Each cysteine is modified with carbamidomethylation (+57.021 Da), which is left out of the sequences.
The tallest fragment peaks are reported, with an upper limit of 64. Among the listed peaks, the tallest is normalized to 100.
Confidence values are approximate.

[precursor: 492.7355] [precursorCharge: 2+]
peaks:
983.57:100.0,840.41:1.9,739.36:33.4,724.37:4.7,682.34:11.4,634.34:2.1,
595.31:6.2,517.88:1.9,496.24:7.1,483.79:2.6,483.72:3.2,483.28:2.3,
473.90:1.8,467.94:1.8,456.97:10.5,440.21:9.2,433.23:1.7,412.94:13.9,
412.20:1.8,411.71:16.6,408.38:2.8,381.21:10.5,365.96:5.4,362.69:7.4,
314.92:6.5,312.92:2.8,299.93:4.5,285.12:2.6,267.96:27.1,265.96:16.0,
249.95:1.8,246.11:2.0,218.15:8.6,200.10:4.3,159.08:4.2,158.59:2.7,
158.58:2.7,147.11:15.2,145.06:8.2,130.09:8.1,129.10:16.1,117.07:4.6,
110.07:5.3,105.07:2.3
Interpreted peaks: 117.07 a(2); 129.10 y(1)-H2O; 130.09 y(1)-NH3; 145.06 b(2); 147.11 y(1); 218.15 y(2); 246.11 b(3); 285.12 b(4)-H2O; 381.21 y(3); 411.71 y(8)-H2O 2+; 412.20 y(8)-NH3 2+; 440.21 y(9)-H2O 2+; 496.24 y(4); 595.31 y(5); 682.34 y(6); 739.36 y(7); 840.41 y(8)
Proposed sequence: SGTGSVDYAK (near certain, 99%)
Modifications: none | Calculated mass: 983.4560 Da | Error: +0.5 ppm | Cleavages seen: 8 of 9 | From protein: Glutamine-binding periplasmic protein (glnH, P0AEQ5) | Protein positions: 138-147 | Stretches of unproven order: S1-G2

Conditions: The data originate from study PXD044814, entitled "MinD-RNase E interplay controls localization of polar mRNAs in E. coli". Species sampled: Escherichia coli. Sample details: strain: chi1488 (minicell-producing); material: minicells (cell poles); extract: anti-GFP pull-down of MS2-GFP-bound RNA, on-bead tryptic digest. Protease used: trypsin. The instrument was Q Exactive Plus. Fragment m/z values are singly charged equivalents where a charge could be assigned, and as recorded otherwise.